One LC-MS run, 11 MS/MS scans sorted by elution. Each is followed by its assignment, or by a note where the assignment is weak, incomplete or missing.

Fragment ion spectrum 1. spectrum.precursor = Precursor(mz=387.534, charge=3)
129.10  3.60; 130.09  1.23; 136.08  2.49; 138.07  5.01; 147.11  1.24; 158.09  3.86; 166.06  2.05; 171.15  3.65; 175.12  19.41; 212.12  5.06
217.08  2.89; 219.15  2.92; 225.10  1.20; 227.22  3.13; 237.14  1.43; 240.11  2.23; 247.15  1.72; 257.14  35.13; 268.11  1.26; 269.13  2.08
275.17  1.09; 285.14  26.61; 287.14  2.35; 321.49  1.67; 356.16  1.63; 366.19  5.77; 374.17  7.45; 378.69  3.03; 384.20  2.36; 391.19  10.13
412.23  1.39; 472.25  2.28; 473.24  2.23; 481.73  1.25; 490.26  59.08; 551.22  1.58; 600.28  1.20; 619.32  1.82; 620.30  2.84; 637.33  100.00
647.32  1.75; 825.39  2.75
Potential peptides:
1) VVHSYYHQK (probable, 90%)
Modifications: none
Theoretical neutral mass: 1159.5774 Da
Matched intensity: 7%
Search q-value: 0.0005
Protein's organism: Danio rerio
Fragment assignments: {"212.12": "b4^2", "171.15": "a2", "129.10": "y1-18", "825.39": "y6", "136.08": "imm. Y", "321.49": "y7^3", "412.23": "y3", "481.73": "y7^2", "147.11": "y1", "130.09": "y1-17", "275.17": "y2"}

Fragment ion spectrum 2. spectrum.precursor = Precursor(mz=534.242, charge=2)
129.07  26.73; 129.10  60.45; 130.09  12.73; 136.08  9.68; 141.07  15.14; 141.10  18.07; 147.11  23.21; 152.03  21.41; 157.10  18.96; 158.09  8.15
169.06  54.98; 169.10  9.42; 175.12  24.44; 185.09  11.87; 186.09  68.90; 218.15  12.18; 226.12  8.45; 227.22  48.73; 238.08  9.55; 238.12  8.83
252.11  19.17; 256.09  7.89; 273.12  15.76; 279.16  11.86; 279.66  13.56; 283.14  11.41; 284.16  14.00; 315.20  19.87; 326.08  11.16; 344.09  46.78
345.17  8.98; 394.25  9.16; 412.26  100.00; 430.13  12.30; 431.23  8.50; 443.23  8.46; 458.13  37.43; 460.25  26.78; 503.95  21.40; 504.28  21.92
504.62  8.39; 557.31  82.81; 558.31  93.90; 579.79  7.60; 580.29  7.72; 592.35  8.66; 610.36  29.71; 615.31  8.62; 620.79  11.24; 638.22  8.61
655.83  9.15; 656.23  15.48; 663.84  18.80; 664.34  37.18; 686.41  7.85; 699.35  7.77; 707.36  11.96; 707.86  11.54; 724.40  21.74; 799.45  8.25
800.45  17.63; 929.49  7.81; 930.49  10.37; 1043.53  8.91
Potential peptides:
1) C[+45.9877]GHNPTPPAK (probable, 90%)
Protein's organism: Danio rerio
Fragment assignments: {"412.26": "y4", "129.10": "y1-18", "344.09": "b3", "458.13": "b4", "610.36": "y6", "147.11": "y1", "724.40": "y7", "315.20": "y3", "656.23": "b6", "130.09": "y1-17", "430.13": "a4", "218.15": "y2", "326.08": "b3-18", "394.25": "y4-18", "592.35": "y6-18", "638.22": "b6-18", "431.23": "y8^2"}
Apparently also in the isolation window: GQSPANNENKPPTSR/3 at m/z 532.93, with y1 175.12, b2 186.09, b3 273.12, y4 460.25, y5 557.31, y7 799.45

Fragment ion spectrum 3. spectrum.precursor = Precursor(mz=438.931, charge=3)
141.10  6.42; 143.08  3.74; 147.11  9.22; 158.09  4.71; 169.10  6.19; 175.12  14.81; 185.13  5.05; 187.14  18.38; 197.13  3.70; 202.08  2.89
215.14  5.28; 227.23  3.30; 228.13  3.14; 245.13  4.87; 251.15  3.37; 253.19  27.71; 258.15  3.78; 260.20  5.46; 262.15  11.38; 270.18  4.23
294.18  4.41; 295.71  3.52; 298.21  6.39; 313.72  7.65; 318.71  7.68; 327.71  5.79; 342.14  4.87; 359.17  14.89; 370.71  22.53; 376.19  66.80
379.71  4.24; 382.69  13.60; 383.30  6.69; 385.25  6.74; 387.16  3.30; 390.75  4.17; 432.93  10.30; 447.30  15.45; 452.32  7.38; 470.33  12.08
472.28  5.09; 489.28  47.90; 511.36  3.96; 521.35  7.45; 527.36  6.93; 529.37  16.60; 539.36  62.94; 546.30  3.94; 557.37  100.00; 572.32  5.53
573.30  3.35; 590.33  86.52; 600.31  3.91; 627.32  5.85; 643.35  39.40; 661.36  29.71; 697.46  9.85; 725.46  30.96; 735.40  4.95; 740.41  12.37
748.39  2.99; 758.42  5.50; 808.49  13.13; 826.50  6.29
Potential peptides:
1) LGKIIAETLNSR (favoured, 65%)
2) LGKIIEATLNSR (outside chance, 25%)
Fragment assignments, taking the likeliest candidate: {"590.33": "y5", "376.19": "y3", "489.28": "y4", "725.46": "b7", "359.17": "y3-17", "175.12": "y1", "808.49": "b8-18", "262.15": "y2", "432.93": "prec-18^3", "697.46": "a7", "141.10": "b3-18^2", "298.21": "int(IIA)", "826.50": "b8", "572.32": "y5-18", "245.13": "y2-17", "158.09": "y1-17", "573.30": "y5-17"}

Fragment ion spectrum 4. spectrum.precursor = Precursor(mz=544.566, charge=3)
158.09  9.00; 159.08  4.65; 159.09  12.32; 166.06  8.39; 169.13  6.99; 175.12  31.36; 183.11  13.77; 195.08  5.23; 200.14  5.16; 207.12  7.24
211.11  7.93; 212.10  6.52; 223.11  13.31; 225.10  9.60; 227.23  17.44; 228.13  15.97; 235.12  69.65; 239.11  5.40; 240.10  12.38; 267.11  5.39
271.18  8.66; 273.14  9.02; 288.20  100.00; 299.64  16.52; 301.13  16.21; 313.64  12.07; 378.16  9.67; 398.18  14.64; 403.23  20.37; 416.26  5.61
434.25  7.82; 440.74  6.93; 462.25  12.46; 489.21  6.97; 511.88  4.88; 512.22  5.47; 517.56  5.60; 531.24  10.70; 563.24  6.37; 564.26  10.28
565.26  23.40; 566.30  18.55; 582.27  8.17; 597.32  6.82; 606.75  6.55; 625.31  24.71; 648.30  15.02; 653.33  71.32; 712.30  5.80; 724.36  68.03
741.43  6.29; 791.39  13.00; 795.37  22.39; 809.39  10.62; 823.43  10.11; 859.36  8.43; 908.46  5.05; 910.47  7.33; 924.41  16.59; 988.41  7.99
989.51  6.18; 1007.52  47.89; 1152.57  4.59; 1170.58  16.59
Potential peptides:
1) QQYSHEFM[+15.9949]C[+45.9877]QLR (probable, 90%)
Protein's organism: Danio rerio
Fragment assignments: {"288.20": "y2", "175.12": "y1", "565.26": "y4", "795.37": "y6-64", "924.41": "y7-64", "648.30": "y5-64", "240.10": "b2-17", "313.64": "b5-18^2", "531.24": "y8-64^2", "378.16": "b6-18^2", "158.09": "y1-17", "271.18": "y2-17", "859.36": "y6", "988.41": "y7", "489.21": "b4-18", "606.75": "y9^2", "563.24": "y8^2", "712.30": "y5", "416.26": "y3", "239.11": "b2-18"}
Apparently also in the isolation window: INPHYPSVASYDLR/3 at m/z 544.61, with b2 228.13, y3 403.23, b4 462.25, b5 625.31, y5 653.33, y6 724.36, b7 809.39, y7 823.43, b8 908.46, y8 910.47, y9 1007.52, y10 1170.58

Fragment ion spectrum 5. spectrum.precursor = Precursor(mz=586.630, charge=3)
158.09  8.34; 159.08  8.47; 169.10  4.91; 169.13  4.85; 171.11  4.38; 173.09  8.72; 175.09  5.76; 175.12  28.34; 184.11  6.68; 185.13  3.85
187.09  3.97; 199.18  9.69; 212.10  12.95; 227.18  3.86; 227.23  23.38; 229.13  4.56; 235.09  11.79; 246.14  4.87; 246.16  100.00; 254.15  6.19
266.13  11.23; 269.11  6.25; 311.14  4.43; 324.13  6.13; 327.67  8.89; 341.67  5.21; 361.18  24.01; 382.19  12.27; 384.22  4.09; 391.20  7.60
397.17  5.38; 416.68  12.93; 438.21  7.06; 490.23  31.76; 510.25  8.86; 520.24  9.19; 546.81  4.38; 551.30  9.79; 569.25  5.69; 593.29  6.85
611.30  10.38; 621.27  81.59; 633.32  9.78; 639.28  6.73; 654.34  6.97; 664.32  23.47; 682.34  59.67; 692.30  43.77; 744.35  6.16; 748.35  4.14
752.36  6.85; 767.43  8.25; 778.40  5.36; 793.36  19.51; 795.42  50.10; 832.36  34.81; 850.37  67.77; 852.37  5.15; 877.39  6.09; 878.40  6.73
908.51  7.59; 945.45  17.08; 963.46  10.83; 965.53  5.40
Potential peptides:
1) LMHQTALLGTAMEDAR (secure, 99%)
Modifications: none
Theoretical neutral mass: 1756.8600 Da
Matched intensity: 80%
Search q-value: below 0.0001
Protein's organism: Danio rerio
Fragment assignments: {"246.16": "y2", "621.27": "y5", "850.37": "y8", "682.34": "b6", "795.42": "b7", "692.30": "y6", "832.36": "y8-18", "490.23": "y4", "175.12": "y1", "361.18": "y3", "664.32": "b6-18", "793.36": "y7", "945.45": "y9-18", "416.68": "y8-18^2", "382.19": "b3", "266.13": "int(HQ)", "963.46": "y9", "611.30": "b5", "199.18": "int(LL-28)", "510.25": "b4", "173.09": "int(TA)", "159.08": "int(GT)", "158.09": "y1-17", "767.43": "a7", "908.51": "b8", "438.21": "int(HQTA)", "654.34": "a6", "593.29": "b5-18", "269.11": "int(MH)", "965.53": "b9", "397.17": "int(MHQ)", "778.40": "b7-17", "341.67": "b6^2", "229.13": "y2-17", "311.14": "y5^2", "171.11": "int(LG)", "748.35": "b14-17^2", "227.18": "int(LL)", "185.13": "int(AL)"}

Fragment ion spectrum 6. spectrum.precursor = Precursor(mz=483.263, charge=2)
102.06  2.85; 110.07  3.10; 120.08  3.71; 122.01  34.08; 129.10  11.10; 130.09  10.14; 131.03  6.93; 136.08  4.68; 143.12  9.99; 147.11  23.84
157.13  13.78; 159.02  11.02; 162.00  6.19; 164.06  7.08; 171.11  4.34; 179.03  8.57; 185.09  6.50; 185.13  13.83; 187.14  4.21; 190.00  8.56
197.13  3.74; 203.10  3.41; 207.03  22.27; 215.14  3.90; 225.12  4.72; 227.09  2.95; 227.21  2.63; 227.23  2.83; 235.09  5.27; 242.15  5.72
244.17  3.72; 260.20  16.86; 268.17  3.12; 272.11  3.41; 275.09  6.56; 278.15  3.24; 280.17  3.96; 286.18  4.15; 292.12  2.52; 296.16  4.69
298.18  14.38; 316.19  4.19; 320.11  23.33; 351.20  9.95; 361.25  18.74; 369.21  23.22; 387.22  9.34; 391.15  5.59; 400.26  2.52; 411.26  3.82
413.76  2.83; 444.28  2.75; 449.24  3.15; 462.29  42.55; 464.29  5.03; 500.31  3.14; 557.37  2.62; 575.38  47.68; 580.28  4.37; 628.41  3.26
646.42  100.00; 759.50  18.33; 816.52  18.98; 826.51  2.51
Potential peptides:
1) C[+45.9877]GLAITTIK (probable, 90%)
Protein's organism: Danio rerio
Fragment assignments: {"646.42": "y6", "575.38": "y5", "462.29": "y4", "122.01": "a1", "147.11": "y1", "320.11": "b3", "207.03": "b2", "816.52": "y8", "361.25": "y3", "759.50": "y7", "260.20": "y2", "298.18": "int(ITT-18)", "185.13": "int(LA)", "157.13": "int(LA-28)", "129.10": "y1-18", "130.09": "y1-17", "143.12": "int(GL-28)", "387.22": "int(AITT)", "179.03": "a2", "185.09": "int(TT-18)", "242.15": "int(GLA)", "391.15": "b4", "171.11": "int(GL)", "187.14": "int(IT-28)", "316.19": "int(ITT)", "286.18": "int(AIT)", "215.14": "int(IT)", "197.13": "int(IT-18)", "203.10": "int(TT)", "628.41": "y6-18", "268.17": "int(AIT-18)", "444.28": "y4-18", "292.12": "a3"}

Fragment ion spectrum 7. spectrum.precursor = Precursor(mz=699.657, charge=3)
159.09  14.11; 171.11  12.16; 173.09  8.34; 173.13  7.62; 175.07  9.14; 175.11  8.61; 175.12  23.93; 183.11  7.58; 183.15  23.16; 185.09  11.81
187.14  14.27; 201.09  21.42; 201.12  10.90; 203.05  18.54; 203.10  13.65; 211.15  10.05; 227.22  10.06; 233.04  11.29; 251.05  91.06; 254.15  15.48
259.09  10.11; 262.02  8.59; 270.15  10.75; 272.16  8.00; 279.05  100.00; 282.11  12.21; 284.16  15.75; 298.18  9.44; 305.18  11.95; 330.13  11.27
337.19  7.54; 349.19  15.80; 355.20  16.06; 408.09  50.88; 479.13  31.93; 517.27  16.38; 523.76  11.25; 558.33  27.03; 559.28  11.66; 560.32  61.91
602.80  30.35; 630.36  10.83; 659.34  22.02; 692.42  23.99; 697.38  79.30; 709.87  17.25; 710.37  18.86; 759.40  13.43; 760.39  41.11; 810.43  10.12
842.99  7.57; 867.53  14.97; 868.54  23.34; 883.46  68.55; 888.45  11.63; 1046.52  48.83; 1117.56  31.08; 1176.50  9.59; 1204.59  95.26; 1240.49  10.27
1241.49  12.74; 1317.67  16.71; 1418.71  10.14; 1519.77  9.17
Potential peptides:
1) C[+45.9877]EEAVTTISAYWHGTQVR (probable, 90%)
Protein's organism: Danio rerio
Fragment assignments: {"279.05": "b2", "1204.59": "y10", "251.05": "a2", "697.38": "y6", "883.46": "y7", "560.32": "y5", "408.09": "b3", "1046.52": "y8", "760.39": "y13^2", "479.13": "b4", "1117.56": "y9", "602.80": "y10^2", "175.12": "y1", "659.34": "y11^2", "201.09": "int(EA)", "710.37": "y12^2+i", "709.87": "y12^2", "1317.67": "y11", "349.19": "y6^2", "254.15": "int(AVT-18)", "159.09": "imm. W", "203.10": "int(TT)", "171.11": "int(AV)", "185.09": "int(TT-18)", "559.28": "y9^2", "330.13": "int(EEA)", "523.76": "y8^2", "201.12": "int(VT)", "1418.71": "y12", "259.09": "int(EE)", "1519.77": "y13", "175.11": "int(TT-28)", "173.09": "int(EA-28)", "272.16": "int(AVT)", "173.13": "int(VT-28)", "183.11": "int(VT-18)"}

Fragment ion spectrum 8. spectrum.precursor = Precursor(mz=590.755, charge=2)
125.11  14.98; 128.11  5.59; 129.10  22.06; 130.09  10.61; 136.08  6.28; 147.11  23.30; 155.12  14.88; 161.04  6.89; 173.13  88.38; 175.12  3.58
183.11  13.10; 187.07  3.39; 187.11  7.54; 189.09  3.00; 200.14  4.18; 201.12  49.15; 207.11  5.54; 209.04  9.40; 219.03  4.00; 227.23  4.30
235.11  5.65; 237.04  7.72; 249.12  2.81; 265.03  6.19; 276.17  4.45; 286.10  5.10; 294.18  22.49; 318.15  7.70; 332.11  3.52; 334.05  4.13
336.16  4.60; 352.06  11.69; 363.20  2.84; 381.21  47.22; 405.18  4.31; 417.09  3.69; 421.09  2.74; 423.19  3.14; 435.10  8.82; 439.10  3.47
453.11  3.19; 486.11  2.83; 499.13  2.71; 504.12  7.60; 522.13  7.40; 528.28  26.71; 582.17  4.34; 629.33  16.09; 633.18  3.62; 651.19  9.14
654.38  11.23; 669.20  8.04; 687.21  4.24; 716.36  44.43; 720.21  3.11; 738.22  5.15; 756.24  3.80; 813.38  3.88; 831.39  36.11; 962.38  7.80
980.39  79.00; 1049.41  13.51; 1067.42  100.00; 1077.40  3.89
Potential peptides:
1) LSC[+45.9877]DSTFSFK (probable, 90%)
Protein's organism: Danio rerio
Fragment assignments: {"1067.42": "y9", "173.13": "a2", "980.39": "y8", "201.12": "b2", "381.21": "y3", "716.36": "y6", "831.39": "y7", "528.28": "y4", "147.11": "y1", "294.18": "y2", "129.10": "y1-18", "629.33": "y5", "1049.41": "y9-18", "183.11": "b2-18", "352.06": "int(SC[+45.9877]D)", "130.09": "y1-17", "209.04": "int(SC[+45.9877]-28)", "962.38": "y8-18", "237.04": "int(SC[+45.9877])", "318.15": "int(STF-18)", "265.03": "int(C[+45.9877]D)", "235.11": "int(FS)", "207.11": "int(FS-28)", "336.16": "int(STF)", "276.17": "y2-18", "334.05": "int(SC[+45.9877]D-18)", "219.03": "int(SC[+45.9877]-18)", "813.38": "y7-18", "332.11": "b3-18", "439.10": "int(SC[+45.9877]DS)", "453.11": "int(C[+45.9877]DST)", "423.19": "int(STFS)", "189.09": "int(ST)", "363.20": "y3-18", "249.12": "int(TF)"}

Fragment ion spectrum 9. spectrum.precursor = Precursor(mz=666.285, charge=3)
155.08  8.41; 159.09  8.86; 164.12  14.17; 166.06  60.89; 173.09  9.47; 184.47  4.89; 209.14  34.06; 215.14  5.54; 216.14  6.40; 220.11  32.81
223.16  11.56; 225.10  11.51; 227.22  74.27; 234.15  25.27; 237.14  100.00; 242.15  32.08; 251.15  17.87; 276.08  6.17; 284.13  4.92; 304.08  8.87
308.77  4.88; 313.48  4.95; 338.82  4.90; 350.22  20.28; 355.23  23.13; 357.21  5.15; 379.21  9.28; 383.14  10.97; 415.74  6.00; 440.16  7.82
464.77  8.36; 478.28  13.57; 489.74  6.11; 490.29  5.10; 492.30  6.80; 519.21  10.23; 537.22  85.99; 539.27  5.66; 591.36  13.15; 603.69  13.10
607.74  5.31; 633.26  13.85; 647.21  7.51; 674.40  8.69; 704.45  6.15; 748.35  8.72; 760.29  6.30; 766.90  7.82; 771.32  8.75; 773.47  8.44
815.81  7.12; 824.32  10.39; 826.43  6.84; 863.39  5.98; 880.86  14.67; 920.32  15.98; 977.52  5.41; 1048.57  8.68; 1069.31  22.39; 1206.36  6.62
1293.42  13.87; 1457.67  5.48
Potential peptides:
1) VHLQLLSHC[+45.9877]C[+45.9877]SFPGC[+45.9877]SK (probable, 90%)
Protein's organism: Danio rerio
Fragment assignments: {"237.14": "b2", "537.22": "y5", "209.14": "a2", "242.15": "int(LQ)", "234.15": "y2", "355.23": "int(LQL)", "1069.31": "y9", "350.22": "b3", "251.15": "int(HL)", "920.32": "y8", "880.86": "y15^2", "1293.42": "y11", "633.26": "y16^3", "478.28": "b4", "591.36": "b5", "603.69": "y10^2", "223.16": "int(HL-28)", "225.10": "int(SH)", "383.14": "y3", "824.32": "y14^2", "519.21": "y5-18", "379.21": "int(HLQ)", "304.08": "int(PGC[+45.9877])", "771.32": "y7", "773.47": "b7-18", "155.08": "int(PG)", "464.77": "b8^2", "440.16": "y4", "647.21": "y11^2", "815.81": "y14-17^2", "492.30": "int(HLQL)", "1206.36": "y10", "216.14": "y2-18", "760.29": "y13^2", "704.45": "b6", "539.27": "b9^2"}

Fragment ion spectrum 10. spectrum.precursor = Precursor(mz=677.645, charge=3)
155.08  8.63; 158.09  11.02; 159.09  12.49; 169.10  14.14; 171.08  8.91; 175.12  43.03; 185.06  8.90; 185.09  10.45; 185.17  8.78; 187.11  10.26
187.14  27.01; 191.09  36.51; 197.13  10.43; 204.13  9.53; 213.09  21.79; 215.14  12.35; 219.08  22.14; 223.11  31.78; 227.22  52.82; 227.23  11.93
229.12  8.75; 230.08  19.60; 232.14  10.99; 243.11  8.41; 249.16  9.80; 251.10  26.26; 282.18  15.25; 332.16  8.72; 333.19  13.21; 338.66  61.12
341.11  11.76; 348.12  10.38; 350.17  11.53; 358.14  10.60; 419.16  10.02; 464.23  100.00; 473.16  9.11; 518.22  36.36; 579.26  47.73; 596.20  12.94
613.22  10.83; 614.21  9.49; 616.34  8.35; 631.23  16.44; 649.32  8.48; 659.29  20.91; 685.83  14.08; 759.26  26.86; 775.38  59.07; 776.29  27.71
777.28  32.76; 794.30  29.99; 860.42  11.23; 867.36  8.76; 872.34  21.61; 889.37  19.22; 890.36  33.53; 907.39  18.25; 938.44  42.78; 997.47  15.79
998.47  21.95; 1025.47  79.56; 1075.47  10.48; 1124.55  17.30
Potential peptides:
1) DNQDGTYLVSYVPDMTGR (secure, 99%)
Modifications: none
Theoretical neutral mass: 2029.9051 Da
Matched intensity: 67%
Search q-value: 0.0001
Protein's organism: Danio rerio
Fragment assignments: {"464.23": "y4", "1025.47": "y9", "338.66": "y6^2", "775.38": "y7", "579.26": "y5", "175.12": "y1", "938.44": "y8", "890.36": "b8-17", "777.28": "b7-17", "223.11": "int(SY-28)", "794.30": "b7", "776.29": "b7-18", "251.10": "int(SY)", "213.09": "int(PD)", "659.29": "y6-17", "230.08": "b2", "889.37": "b8-18", "907.39": "b8", "1124.55": "y10", "631.23": "b6", "169.10": "int(VS-18)", "333.19": "y3", "341.11": "b3-17", "350.17": "int(VSY)", "158.09": "y1-17", "232.14": "y2", "613.22": "b6-18", "358.14": "b3", "1075.47": "b10-18", "185.09": "int(PD-28)", "197.13": "int(VP)", "348.12": "int(DMT)", "187.11": "int(VS)", "614.21": "b6-17", "473.16": "b4", "332.16": "int(VSY-18)", "243.11": "int(NQ)"}

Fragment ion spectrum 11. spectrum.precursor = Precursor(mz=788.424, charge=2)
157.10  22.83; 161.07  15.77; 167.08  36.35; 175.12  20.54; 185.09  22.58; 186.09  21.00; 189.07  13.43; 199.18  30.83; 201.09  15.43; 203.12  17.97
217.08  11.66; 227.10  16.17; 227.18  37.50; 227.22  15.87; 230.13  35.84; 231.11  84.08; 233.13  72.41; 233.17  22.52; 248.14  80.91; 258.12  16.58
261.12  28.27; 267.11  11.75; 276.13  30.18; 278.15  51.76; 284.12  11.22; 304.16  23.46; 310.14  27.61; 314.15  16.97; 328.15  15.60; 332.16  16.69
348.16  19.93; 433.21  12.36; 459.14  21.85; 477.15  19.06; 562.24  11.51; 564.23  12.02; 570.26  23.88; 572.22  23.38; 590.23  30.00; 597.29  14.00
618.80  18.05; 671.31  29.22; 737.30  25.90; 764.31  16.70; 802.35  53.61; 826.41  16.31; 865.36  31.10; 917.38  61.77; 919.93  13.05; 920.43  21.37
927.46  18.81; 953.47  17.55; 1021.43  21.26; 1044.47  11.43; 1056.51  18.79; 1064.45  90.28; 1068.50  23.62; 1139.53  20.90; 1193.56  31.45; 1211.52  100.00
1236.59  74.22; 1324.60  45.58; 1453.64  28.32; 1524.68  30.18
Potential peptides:
1) LLLPADYNIAWMR (probable, 90%)
Modifications: none
Theoretical neutral mass: 1574.8279 Da
Matched intensity: 13%
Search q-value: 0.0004
Protein's organism: Danio rerio
Fragment assignments: {"1236.59": "y10", "227.18": "b2", "199.18": "a2", "1068.50": "y8", "1139.53": "y9", "175.12": "y1", "618.80": "y10^2", "953.47": "y7"}

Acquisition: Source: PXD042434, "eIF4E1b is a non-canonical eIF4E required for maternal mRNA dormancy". Biological source: Danio rerio. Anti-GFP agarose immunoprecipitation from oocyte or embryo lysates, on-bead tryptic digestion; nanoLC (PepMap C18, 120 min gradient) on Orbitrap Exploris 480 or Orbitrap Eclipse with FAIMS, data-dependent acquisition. The digestion used trypsin. The technique used to fragment the peptides was HCD.